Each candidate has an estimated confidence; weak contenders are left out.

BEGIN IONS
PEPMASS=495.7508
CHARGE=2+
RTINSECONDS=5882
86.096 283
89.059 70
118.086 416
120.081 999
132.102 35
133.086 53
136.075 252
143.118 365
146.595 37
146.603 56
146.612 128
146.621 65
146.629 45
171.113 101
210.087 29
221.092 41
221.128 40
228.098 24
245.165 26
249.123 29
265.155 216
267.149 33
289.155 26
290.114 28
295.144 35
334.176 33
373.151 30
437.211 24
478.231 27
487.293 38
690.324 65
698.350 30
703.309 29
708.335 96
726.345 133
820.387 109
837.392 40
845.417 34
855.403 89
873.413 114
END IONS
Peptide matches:
#1 GIYGSTFFV (confidence 99%)
Mods: none
Monoisotopic mass: 989.4858 Da
Error: +1.2 ppm
Share of listed intensity explained: 80%
Backbone bonds with an ion: 5 of 8
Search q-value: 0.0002
Source protein: Cytochrome c oxidase subunit 3 (MT-CO3, P00414)
Protein positions: 191-199
Organism: Homo sapiens
Measured neutral mass: 989.487 Da
What each peak is: imm(L/I) (86.10), y1 (118.09), imm(F) (120.08), imm(Y) (136.08), a2 (143.12), b2 (171.11), YG internal (221.09), TF-CO internal (221.13), TF internal (249.12), y2 (265.16), FF-CO internal (267.15), FF internal (295.14), b3 (334.18), b5 (478.23), a7 (698.35), b7-H2O (708.34), b7 (726.35), y7 (820.39), a8 (845.42), b8-H2O (855.40), b8 (873.41)

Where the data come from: The biological source of the sample is Homo sapiens. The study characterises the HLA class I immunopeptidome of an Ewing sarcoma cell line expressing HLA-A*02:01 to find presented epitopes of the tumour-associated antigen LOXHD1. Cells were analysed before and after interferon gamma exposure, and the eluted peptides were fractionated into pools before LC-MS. The sample: run type: fraction series; strain: SK-N-MC expressing HLA-A*02:01; material: cells; health: Ewing sarcoma; treatment: interferon gamma; dose: 100 IU/mL; time: 24 h; extract: HLA class I peptides (bb7.2 immunoprecipitation); fraction: 1. Sample preparation did not include digestion with a protease. The mass spectrometer used was Orbitrap Fusion, with HCD as the fragmentation method.